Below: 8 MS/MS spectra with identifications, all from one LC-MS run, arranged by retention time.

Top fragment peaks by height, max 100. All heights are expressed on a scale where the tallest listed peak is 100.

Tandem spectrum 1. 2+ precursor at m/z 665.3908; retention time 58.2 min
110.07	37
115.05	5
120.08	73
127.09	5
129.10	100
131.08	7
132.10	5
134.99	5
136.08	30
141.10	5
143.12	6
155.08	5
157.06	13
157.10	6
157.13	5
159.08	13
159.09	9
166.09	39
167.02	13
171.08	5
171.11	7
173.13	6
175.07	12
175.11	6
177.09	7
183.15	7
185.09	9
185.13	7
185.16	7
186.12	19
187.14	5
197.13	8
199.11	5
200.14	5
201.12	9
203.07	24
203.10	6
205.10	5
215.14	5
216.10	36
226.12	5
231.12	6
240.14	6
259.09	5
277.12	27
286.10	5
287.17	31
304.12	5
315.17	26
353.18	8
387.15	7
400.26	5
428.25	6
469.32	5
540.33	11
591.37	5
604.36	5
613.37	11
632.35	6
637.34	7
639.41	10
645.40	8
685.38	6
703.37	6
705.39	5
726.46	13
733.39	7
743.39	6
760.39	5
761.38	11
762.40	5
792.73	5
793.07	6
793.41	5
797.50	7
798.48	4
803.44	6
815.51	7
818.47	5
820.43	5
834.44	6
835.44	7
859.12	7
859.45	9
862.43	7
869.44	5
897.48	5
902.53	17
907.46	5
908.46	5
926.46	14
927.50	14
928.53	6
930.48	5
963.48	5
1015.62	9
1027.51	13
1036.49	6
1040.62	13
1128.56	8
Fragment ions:
m/z 177.09: y2
m/z 645.40: y7
m/z 815.51: y9
m/z 902.53: y10
m/z 1015.62: y11
m/z 159.08: b2
m/z 216.10: b3
m/z 315.17: b4
m/z 428.25: b5
m/z 1040.62: b12
m/z 797.50: y9-H2O
m/z 798.48: y9-NH3
m/z 604.36: b14-NH3 2+
m/z 131.08: a2
m/z 287.17: a4
m/z 400.26: a5
Potential peptides:
- TGGVISGIGKGIIAS - 98%
Formula: C58H104N16O19
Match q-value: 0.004
Residues whose order the peaks leave open: T1-G2, G7-I8, G9-I12, A14-S15

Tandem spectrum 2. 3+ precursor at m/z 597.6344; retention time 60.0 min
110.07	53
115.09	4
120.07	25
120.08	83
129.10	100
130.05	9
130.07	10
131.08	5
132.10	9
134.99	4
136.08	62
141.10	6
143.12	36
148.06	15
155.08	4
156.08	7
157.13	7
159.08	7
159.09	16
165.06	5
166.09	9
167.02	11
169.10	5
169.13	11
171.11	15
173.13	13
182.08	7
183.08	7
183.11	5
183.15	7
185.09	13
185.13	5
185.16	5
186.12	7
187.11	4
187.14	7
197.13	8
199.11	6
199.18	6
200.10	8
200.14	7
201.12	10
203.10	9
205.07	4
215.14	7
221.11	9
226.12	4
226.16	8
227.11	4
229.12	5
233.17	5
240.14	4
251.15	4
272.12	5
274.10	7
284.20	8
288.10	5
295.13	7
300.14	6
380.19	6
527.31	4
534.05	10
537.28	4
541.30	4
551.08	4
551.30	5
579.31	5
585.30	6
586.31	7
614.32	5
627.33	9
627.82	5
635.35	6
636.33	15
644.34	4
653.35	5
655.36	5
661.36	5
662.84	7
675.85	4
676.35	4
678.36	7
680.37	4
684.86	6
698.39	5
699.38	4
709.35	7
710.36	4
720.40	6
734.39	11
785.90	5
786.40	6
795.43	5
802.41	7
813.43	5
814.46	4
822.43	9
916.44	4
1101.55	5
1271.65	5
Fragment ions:
m/z 120.07: y1
m/z 221.11: y2
m/z 171.11: b2
m/z 284.20: b3
m/z 655.36: b6
m/z 1271.65: b11
m/z 636.33: b11 2+
m/z 684.86: b12 2+
m/z 734.39: b13 2+
m/z 785.90: b14 2+
m/z 203.10: y2-H2O
m/z 627.33: b11-H2O 2+
m/z 627.82: b11-NH3 2+
m/z 675.85: b12-H2O 2+
m/z 143.12: a2
m/z 300.14: int(PVC)
m/z 110.07: imm(H)
m/z 120.08: imm(F)
m/z 676.35: b12-H2O 2+ M+1
m/z 786.40: b14 2+ M+1
Potential peptides:
- GILFSHPRDFTPVCTT - 98%
Formula: C81H123N21O23S
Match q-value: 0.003
Residues whose order the peaks leave open: G1-I2, F4-H6, P7-T11

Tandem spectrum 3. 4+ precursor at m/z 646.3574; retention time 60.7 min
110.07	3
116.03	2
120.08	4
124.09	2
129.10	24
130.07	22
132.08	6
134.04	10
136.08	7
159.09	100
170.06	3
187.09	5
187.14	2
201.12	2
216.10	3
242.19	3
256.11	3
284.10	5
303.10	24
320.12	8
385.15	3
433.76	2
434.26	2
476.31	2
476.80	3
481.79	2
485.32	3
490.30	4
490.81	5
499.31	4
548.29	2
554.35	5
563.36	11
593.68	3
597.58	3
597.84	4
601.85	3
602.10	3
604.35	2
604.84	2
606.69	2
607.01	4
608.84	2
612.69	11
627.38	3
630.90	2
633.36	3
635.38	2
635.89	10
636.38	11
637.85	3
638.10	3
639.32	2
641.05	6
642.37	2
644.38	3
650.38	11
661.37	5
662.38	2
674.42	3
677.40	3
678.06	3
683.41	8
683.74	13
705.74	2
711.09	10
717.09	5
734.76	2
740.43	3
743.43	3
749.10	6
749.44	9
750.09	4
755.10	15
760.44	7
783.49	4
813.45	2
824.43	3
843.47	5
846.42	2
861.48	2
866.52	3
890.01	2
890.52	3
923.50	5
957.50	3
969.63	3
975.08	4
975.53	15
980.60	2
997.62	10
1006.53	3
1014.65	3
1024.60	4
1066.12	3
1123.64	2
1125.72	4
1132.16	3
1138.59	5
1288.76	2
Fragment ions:
m/z 134.04: y1
m/z 320.12: y2
m/z 216.10: b2
m/z 783.49: b7
m/z 997.62: b9
m/z 499.31: b9 2+
m/z 1125.72: b10
m/z 563.36: b10 2+
m/z 1288.76: b11
m/z 1024.60: b18 2+
m/z 683.41: b18 3+
m/z 717.09: b19 3+
m/z 1132.16: b20 2+
m/z 755.10: b20 3+
m/z 116.03: y1-H2O
m/z 639.32: y11-NH3 2+
m/z 866.52: b8-H2O
m/z 433.76: b8-H2O 2+
m/z 434.26: b8-NH3 2+
m/z 980.60: b9-NH3
m/z 490.30: b9-H2O 2+
m/z 490.81: b9-NH3 2+
m/z 554.35: b10-H2O 2+
m/z 635.89: b11-H2O 2+
m/z 636.38: b11-NH3 2+
m/z 1066.12: b19-H2O 2+
m/z 1123.64: b20-NH3 2+
m/z 861.48: precursor 3+
m/z 242.19: int(LK)
m/z 110.07: imm(H)
m/z 136.08: imm(Y)
m/z 159.09: imm(W)
m/z 683.74: b18 3+ M+1
Potential peptides:
- QSKRGILTLKYPIEHGIITNWD - 90%
Formula: C118H188N32O33
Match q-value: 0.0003
Residues whose order the peaks leave open: Q1-S2, K3-L7, T8-L9, P12-I18

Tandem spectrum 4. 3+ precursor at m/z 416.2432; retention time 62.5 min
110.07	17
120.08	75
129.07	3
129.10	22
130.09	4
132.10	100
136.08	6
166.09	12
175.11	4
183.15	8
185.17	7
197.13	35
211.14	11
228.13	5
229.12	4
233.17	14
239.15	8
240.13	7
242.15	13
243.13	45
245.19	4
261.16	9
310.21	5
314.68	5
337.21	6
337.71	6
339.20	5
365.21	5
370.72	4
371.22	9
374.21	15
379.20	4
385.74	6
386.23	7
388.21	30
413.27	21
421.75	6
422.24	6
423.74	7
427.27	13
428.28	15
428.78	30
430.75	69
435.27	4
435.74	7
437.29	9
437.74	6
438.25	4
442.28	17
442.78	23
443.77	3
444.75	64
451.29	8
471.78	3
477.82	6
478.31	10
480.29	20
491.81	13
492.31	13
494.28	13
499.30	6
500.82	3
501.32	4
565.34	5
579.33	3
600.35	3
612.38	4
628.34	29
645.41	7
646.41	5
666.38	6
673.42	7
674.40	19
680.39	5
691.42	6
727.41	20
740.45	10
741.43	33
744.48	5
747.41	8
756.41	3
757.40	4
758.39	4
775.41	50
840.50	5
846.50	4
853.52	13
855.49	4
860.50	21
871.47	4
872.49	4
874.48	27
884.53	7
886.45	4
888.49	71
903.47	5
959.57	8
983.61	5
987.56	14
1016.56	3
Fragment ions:
m/z 132.10: y1
m/z 499.30: b4
m/z 628.34: b5
m/z 314.68: b5 2+
m/z 775.41: b6
m/z 388.21: b6 2+
m/z 888.49: b7
m/z 444.75: b7 2+
m/z 987.56: b8
m/z 494.28: b8 2+
m/z 242.15: y2-H2O
m/z 243.13: y2-NH3
m/z 757.40: b6-H2O
m/z 379.20: b6-H2O 2+
m/z 871.47: b7-NH3
m/z 435.74: b7-H2O 2+
m/z 600.35: a5
m/z 747.41: a6
m/z 860.50: a7
m/z 959.57: a8
m/z 120.08: imm(F)
Potential peptides:
- KRDVEFLVQL - 95%
Formula: C57H95N15O16
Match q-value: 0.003
Residues whose order the peaks leave open: K1-V4

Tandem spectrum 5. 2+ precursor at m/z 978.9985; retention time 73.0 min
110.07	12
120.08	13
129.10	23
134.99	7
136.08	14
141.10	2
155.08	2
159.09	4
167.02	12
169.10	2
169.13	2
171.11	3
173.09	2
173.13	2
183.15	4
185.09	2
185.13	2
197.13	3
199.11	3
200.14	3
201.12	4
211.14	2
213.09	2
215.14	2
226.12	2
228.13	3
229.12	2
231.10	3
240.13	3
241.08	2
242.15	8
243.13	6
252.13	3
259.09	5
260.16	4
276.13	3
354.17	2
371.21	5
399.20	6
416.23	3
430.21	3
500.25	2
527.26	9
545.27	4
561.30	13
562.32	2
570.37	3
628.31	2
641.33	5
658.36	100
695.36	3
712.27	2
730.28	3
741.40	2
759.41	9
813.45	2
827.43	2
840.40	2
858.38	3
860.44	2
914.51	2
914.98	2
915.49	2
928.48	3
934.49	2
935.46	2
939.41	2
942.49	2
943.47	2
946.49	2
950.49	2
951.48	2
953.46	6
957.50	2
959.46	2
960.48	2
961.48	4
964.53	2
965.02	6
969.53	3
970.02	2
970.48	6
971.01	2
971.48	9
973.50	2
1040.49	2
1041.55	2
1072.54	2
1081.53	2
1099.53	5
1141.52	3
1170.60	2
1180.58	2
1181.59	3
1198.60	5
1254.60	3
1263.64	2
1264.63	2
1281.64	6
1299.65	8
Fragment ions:
m/z 260.16: y2
m/z 561.30: y5
m/z 658.36: y6
m/z 759.41: y7
m/z 259.09: b2
m/z 730.28: b6
m/z 858.38: b7
m/z 971.48: b8
m/z 1099.53: b9
m/z 1198.60: b10
m/z 1299.65: b11
m/z 242.15: y2-H2O
m/z 243.13: y2-NH3
m/z 641.33: y6-NH3
m/z 741.40: y7-H2O
m/z 241.08: b2-H2O
m/z 354.17: b3-H2O
m/z 953.46: b8-H2O
m/z 1081.53: b9-H2O
m/z 1180.58: b10-H2O
m/z 1181.59: b10-NH3
m/z 1281.64: b11-H2O
m/z 231.10: a2
m/z 943.47: a8
m/z 1170.60: a10
m/z 970.48: precursor-NH3 2+
m/z 155.08: int(PG)
m/z 171.11: int(TP-CO)
m/z 173.13: int(VT-CO)
m/z 199.11: int(TP)
m/z 200.14: int(QV-CO)
m/z 201.12: int(VT)
m/z 228.13: int(QV)
m/z 229.12: int(LD)
m/z 252.13: int(PPG)
m/z 276.13: int(FQ)
m/z 399.20: int(PPGF)
m/z 430.21: int(PGFQ)
m/z 527.26: int(PPGFQ)
m/z 120.08: imm(F)
Potential peptides:
- EELDDQKIQVTPPGFQL - 99%
Formula: C87H137N21O30
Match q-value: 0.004
Residues whose order the peaks leave open: L3-Q6, P13-F15, Q16-L17

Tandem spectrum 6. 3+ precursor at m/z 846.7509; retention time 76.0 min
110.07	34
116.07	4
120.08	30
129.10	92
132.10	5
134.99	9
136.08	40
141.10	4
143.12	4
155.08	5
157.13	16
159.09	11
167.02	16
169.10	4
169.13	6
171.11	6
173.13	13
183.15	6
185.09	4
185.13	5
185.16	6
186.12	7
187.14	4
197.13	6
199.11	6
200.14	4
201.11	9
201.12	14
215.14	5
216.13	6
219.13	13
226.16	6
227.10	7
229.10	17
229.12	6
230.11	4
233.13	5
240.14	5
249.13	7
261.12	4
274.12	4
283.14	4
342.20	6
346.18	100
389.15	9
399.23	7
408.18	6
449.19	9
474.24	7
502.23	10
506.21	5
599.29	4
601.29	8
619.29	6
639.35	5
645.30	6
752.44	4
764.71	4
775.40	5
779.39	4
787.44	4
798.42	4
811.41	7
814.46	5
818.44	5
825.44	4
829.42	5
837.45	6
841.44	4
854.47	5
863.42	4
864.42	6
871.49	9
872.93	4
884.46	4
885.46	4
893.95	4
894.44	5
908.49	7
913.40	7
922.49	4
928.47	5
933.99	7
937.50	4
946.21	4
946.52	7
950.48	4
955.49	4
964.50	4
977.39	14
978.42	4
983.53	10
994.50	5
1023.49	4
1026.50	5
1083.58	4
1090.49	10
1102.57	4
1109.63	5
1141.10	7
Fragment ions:
m/z 132.10: y1
m/z 219.13: y2
m/z 1102.57: y9
m/z 601.29: b5
m/z 977.39: b8
m/z 1090.49: b9
m/z 645.30: b11 2+
m/z 864.42: b14 2+
m/z 928.47: b15 2+
m/z 201.12: y2-H2O
m/z 120.08: imm(F)
m/z 136.08: imm(Y)
Potential peptides:
- RSEIDM(+15.99)NDIKAFYQKMYGISL - 90%
Formula: C112H176N28O35S2
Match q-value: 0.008
Residues whose order the peaks leave open: R1-D5, M6-D8, K10-A11, Y13-Q14, M16-I19

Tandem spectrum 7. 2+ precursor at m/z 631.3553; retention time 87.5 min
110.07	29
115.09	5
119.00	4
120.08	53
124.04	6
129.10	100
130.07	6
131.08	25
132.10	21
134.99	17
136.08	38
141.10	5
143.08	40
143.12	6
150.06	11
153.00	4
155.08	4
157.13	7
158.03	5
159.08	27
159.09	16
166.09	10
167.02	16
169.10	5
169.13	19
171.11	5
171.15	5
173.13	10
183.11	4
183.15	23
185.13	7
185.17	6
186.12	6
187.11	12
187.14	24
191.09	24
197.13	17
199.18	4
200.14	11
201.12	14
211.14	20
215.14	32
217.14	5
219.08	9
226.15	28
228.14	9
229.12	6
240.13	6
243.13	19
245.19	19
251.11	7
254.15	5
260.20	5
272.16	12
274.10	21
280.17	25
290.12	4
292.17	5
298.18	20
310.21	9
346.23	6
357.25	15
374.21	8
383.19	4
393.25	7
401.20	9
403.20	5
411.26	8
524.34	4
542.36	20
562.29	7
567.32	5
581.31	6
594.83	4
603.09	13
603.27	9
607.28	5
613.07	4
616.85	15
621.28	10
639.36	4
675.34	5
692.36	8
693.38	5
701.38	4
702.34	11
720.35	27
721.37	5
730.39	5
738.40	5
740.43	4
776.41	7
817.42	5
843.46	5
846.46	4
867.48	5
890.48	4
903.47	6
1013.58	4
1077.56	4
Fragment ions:
m/z 132.10: y1
m/z 245.19: y2
m/z 346.23: y3
m/z 542.36: y5
m/z 159.08: b2
m/z 272.16: b3
m/z 401.20: b4
m/z 621.28: b6
m/z 720.35: b7
m/z 817.42: b8
m/z 524.34: y5-H2O
m/z 254.15: b3-H2O
m/z 383.19: b4-H2O
m/z 603.27: b6-H2O
m/z 702.34: b7-H2O
m/z 131.08: a2
m/z 692.36: a7
m/z 280.17: int(PVT-H2O)
m/z 298.18: int(PVT)
m/z 411.26: int(PVTL)
m/z 136.08: imm(Y)
Potential peptides:
- SALEYGVPVTLI - 99%
Formula: C59H96N12O18
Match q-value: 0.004
Residues whose order the peaks leave open: S1-A2, Y5-G6

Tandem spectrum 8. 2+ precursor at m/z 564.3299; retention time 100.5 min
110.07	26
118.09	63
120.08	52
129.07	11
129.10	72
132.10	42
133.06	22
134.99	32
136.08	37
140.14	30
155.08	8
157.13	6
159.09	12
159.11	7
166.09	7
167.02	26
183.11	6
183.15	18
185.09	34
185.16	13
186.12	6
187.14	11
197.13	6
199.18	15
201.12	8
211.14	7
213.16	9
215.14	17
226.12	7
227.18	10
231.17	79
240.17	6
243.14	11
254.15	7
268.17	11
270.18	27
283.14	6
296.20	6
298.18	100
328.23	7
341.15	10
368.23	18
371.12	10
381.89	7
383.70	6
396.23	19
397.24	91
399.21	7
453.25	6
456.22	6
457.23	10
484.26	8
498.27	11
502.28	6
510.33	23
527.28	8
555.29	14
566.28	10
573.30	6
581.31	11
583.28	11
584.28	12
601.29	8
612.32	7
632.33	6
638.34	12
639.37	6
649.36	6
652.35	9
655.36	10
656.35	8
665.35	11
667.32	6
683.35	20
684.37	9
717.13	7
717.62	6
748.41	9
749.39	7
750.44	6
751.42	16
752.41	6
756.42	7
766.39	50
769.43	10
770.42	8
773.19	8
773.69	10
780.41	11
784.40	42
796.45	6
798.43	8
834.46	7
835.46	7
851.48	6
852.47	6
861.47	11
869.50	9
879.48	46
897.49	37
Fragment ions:
m/z 118.09: y1
m/z 231.17: y2
m/z 129.07: b2
m/z 283.14: b4
m/z 396.23: b5
m/z 584.28: b7
m/z 683.35: b8
m/z 784.40: b9
m/z 897.49: b10
m/z 213.16: y2-H2O
m/z 566.28: b7-H2O
m/z 665.35: b8-H2O
m/z 766.39: b9-H2O
m/z 879.48: b10-H2O
m/z 368.23: a5
m/z 655.36: a8
m/z 226.12: int(AGP)
m/z 268.17: int(GPI)
m/z 399.21: int(PIGM)
m/z 498.27: int(PIGMV)
Potential peptides:
- GAGPIGMVTLLV - 99%
Formula: C51H90N12O14S
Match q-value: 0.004
Residues whose order the peaks leave open: G1-A2, G3-P4, G6-M7

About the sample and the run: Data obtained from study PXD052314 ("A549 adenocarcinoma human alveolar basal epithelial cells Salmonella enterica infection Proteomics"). The study covers Escherichia coli and Homo sapiens. The study asks whether proteasome-derived peptides act as antimicrobial defense peptides and how proteasome composition changes during bacterial infection. A549 lung epithelial cells were infected with Salmonella enterica for 1 or 4 hours in triplicate and analysed by whole-cell shotgun proteomics, peptidomics of proteasome-derived peptides (MAPP) and proteasome pull-down proteomics. Recorded for this sample: strain: A549; material: cells. The peptides under study were measured in the absence of a protease digestion step. Run on Orbitrap Exploris 480, fragmented with HCD.